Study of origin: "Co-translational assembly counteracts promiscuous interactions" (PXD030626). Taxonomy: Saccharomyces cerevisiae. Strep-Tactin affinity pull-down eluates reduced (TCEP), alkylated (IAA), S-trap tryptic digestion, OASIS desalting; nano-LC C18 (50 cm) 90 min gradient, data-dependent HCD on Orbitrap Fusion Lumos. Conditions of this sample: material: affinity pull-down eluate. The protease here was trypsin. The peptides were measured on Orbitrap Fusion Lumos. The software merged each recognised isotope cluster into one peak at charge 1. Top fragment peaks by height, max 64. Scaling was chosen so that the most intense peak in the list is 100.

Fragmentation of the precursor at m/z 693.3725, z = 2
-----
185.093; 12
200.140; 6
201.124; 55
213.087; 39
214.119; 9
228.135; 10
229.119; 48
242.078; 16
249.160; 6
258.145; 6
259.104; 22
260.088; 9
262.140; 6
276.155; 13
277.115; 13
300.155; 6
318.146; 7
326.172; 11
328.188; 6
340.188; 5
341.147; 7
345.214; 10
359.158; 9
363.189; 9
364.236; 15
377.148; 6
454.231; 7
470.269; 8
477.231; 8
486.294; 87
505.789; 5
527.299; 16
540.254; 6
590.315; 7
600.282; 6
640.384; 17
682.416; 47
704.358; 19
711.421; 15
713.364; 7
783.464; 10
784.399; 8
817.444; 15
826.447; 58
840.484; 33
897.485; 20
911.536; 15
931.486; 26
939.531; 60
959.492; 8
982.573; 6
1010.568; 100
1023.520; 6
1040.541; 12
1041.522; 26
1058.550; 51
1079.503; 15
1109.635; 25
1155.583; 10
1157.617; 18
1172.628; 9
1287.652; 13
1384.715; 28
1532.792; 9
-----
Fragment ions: 277.115 y3; 364.236 b3; 527.299 b4; 640.384 b5; 711.421 b6; 826.447 b7; 939.531 b8; 470.269 b8++; 1010.568 b9; 505.789 b9++; 1109.635 b10; 259.104 y3-H2O; 260.088 y3-NH3; 359.158 y4-NH3; 911.536 a8; 982.573 a9; 300.155 int(LAD)
Call: LLHYLADLAVNGS
Probability: 99%
Alternatives: none
Share of listed intensity explained: 33%
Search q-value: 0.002
Protein match: Pyruvate carboxylase 2 (PYC2, P32327)
Observed mass: 1384.730 Da
Specificity: one end was not made by the enzyme